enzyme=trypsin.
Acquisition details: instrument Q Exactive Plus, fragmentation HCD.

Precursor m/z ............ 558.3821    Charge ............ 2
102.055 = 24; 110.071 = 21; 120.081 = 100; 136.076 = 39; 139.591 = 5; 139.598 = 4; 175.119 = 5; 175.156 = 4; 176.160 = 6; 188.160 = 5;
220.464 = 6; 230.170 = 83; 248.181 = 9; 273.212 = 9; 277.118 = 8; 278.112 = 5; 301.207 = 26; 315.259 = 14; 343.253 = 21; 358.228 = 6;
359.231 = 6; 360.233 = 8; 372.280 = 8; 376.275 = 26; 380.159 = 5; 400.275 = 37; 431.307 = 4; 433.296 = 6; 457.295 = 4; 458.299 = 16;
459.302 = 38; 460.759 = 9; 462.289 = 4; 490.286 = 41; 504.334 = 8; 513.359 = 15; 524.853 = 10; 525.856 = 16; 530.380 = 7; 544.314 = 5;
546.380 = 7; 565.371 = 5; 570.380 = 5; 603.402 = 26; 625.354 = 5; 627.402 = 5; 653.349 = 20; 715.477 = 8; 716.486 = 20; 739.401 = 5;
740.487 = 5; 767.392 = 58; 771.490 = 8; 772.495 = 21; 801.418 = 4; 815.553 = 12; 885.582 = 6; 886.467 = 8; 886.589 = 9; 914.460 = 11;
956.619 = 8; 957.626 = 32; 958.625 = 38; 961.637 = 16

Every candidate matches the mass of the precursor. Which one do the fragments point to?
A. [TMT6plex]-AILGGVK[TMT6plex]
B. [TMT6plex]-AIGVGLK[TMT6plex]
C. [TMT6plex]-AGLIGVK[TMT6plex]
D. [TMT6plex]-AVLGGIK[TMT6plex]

Chosen: D ([TMT6plex]-AVLGGIK[TMT6plex]).

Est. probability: 99%
Fragment matches: {"intact tag": 230.170, "a1": 273.212, "b1": 301.207, "a2": 372.280, "y1": 376.275, "b2": 400.275, "b3": 513.359, "y3": 546.380, "b4": 570.380, "y4": 603.402, "b5": 627.402, "y5": 716.486, "b6": 740.487, "y6": 815.553}